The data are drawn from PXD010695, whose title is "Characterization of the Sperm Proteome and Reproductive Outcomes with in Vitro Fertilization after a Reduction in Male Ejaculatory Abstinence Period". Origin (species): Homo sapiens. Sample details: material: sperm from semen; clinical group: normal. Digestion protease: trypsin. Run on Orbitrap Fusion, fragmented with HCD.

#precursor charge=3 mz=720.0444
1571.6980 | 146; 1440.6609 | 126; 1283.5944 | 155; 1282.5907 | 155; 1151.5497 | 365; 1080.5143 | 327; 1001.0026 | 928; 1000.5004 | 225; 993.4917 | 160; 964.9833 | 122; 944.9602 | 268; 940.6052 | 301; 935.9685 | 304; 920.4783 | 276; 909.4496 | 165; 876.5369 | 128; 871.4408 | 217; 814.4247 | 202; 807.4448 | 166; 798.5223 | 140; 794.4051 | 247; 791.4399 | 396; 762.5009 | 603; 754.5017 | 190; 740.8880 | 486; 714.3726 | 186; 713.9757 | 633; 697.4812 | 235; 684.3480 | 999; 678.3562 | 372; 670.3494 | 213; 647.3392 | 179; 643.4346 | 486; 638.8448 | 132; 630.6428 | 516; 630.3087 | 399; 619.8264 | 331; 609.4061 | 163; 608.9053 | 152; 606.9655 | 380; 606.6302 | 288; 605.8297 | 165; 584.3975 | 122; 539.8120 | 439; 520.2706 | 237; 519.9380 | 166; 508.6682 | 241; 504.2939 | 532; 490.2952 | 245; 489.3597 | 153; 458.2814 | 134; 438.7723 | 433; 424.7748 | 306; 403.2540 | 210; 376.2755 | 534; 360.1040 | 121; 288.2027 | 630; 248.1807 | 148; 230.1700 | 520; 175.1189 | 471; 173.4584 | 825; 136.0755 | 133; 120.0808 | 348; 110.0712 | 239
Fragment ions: y1 +R (175.1189) | y2 +L (288.2027) | y5 +FNE (678.3562) | y6 +I (791.4399) | y7 +E (920.4783) | y8 +C[Carbamidomethyl] (1080.5143) | y9 +A (1151.5497) | y10 +M (1282.5907) | y12 +SA (1440.6609) | y13 +M (1571.6980) | b3++ +[TMT6plex]-K[TMT6plex]MS (403.2540) | b4 +A (876.5369) | b4++ (438.7723) | b5++ +M (504.2939) | b6++ +A (539.8120) | b7++ +C[Carbamidomethyl] (619.8264) | b8++ +E (684.3480) | b9++ +I (740.8880) | b10++ +F (814.4247) | b11++ +N (871.4408) | b12++ +E (935.9685) | prec-NH3+++ (714.3726) | imm F (120.0808) | cleaved tag (230.1700) | y10 isotope (1283.5944)
Candidates, best first:
1. [TMT6plex]-K[TMT6plex]MSAMAC[Carbamidomethyl]EIFNELR - 99%
Modifications: a TMT 6/10/11-plex tag on the N-terminus, a TMT 6/10/11-plex tag on K1 and carbamidomethylation on C7; Molecular formula: C87[13C]8H158N22[15N]2O26S3; Calculated monoisotopic mass: 2157.1150 Da; Mass error: -1.7 ppm; Intensity explained: 44%; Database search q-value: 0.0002; Species: Homo sapiens; Precursor neutral mass: 2157.111 Da; Order taken from the database: none